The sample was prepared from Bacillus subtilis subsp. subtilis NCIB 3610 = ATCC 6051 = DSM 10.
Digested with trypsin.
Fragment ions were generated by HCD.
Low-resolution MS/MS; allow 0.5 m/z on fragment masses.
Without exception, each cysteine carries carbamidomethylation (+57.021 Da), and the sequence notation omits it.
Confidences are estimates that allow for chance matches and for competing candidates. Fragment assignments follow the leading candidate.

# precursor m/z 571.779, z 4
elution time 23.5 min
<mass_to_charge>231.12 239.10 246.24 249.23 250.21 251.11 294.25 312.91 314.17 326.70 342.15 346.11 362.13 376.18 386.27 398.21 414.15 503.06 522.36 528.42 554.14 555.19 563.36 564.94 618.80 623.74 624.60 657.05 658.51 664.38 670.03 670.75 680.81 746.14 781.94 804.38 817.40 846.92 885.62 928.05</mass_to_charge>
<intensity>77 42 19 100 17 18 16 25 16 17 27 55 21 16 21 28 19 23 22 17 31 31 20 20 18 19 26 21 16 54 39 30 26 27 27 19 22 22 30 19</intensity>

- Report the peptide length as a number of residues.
  It contains 19 residues.

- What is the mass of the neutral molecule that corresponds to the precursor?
  Applying (m/z − 1.00728) × 4 yields 2283.087 Da.

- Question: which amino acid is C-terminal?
  That is lysine (K).

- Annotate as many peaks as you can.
  246.24: y2 +VK
555.19: y9(2+)
623.74: y10(2+) +H
746.14: y12(2+) +ML
885.62: y15(2+) +HAA
624.60: y16(3+) +T
670.03: y17(3+) +H
414.15: b3 +YIH
326.70: b5(2+) +TH
249.23: a2
386.27: a3
362.13: b6(2+) or y6(2+)

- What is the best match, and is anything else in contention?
  YIHTHAAMLHRDDYENAVK, 99%

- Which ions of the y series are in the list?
  y2, y9, y10, y12, y15, y16 and y17.

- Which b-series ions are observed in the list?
  b3 and b5.